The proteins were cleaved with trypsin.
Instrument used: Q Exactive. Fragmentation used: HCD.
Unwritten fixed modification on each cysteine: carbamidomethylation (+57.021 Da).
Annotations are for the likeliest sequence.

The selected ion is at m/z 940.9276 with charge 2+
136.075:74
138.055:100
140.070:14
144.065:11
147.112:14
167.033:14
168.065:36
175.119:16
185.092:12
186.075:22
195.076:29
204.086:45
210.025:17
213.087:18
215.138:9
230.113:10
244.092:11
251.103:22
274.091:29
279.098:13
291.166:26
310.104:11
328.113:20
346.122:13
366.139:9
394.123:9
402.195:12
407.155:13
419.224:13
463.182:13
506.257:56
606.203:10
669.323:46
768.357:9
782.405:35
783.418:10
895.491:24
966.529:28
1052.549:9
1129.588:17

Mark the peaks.
y1 (147.11); y3 (291.17); y4 (419.22); y5 (506.26); y6 (669.32); y7 (782.41); y8 (895.49); y9 (966.53); y10 (1129.59); b3 (346.12); y4-NH3 (402.20); b2-H2O (213.09); b3-H2O (328.11); b5-H2O (606.20); internal DQ (244.09); internal YS (251.10); internal DY (279.10); internal DYD (394.12); internal YDQ (407.16); imm(Y) (136.08)

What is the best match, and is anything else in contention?
ETDYDQYALLYSQGSK (99%)